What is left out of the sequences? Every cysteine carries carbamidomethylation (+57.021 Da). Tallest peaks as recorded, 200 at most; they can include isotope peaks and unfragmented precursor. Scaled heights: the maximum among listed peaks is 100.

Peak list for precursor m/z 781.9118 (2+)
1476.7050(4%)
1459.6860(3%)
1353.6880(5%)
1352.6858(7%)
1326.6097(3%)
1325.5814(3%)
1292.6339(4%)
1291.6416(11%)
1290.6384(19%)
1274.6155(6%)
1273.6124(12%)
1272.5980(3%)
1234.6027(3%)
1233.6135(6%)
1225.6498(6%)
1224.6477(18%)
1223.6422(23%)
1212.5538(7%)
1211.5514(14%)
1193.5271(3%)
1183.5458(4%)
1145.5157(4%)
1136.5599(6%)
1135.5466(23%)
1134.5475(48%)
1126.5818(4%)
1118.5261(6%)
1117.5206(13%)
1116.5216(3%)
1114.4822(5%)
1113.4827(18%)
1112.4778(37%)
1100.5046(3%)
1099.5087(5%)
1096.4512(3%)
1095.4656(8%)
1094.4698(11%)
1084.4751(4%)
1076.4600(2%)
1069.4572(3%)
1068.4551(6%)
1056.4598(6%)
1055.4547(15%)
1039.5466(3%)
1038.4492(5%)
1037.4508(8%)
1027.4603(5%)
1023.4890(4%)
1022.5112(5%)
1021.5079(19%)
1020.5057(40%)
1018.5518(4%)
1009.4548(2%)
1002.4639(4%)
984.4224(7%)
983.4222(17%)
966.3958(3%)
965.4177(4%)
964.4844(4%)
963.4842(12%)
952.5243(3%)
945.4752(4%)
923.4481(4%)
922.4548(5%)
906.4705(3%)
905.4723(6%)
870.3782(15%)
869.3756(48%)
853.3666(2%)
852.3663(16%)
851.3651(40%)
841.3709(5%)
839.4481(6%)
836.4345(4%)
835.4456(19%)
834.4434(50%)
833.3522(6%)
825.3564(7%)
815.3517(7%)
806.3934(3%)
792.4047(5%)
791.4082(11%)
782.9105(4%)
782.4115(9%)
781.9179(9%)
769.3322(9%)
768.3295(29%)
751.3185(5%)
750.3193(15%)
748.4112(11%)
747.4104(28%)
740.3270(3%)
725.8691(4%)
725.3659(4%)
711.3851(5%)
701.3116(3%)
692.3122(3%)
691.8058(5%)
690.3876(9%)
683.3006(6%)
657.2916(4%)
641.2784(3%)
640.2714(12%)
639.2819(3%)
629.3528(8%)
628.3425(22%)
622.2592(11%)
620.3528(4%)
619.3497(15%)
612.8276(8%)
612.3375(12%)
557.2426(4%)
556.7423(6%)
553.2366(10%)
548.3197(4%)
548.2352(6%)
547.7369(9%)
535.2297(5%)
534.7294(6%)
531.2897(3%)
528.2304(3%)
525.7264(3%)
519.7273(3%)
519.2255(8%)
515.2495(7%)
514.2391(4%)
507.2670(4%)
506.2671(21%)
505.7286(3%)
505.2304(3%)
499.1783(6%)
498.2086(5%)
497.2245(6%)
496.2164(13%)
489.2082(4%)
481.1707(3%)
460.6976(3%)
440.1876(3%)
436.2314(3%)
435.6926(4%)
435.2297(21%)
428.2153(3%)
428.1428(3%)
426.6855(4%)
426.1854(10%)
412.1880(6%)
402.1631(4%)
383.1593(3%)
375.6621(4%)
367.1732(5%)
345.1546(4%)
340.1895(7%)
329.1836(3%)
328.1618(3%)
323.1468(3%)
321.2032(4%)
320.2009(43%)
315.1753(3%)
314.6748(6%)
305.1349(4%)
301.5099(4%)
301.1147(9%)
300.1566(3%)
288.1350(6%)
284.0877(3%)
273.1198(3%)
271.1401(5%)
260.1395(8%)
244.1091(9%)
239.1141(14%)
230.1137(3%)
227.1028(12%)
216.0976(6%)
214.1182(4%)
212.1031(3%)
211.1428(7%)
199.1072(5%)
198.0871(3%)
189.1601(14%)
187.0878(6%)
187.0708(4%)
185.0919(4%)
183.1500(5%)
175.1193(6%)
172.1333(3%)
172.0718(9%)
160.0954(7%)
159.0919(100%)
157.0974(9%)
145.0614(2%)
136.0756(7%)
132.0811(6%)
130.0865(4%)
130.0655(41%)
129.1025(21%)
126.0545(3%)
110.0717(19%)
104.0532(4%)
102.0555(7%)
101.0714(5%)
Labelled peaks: 175.1193 is y1 +R, 435.2297 is y3 +PY, 548.3197 is y4 +L, 711.3851 is y5 +Y, 839.4481 is y6 +Q, 952.5243 is y7 +L, 1039.5466 is y8 +S, 1126.5818 is y9 +S, 1223.6422 is y10 +P, 1352.6858 is y11 +E, 725.3659 is y12++ +P, 211.1428 is b2 +LP, 340.1895 is b3 +E, 531.2897 is y4-NH3, 506.2671 is b5-H2O, 834.4434 is b8-H2O, 183.1500 is a2, 781.9179 is prec++, 101.0714 is immonium Q, 102.0555 is immonium E, 136.0756 is immonium Y, 436.2314 is y3 13C, 507.2670 is b5-H2O 13C, 725.8691 is y12++ 13C, 835.4456 is b8-H2O 13C, 1224.6477 is y10 13C, 1225.6498 is y10 13C2, 1353.6880 is y11 13C
Sequence: LPEPSSLQYLPYR
Probability correct: 0.90
Modified residues: none
Share of listed intensity explained: 15%
Bond coverage: 11 of 12
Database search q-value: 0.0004
Neutral mass: 1561.809 Da
Stretches of unproven order: P11-Y12

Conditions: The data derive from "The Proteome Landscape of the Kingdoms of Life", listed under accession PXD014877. Sample details: organism: Gallus gallus; fraction: high-pH fraction 7. Digest: trypsin. The spectra come from Q Exactive, and fragmentation was by HCD.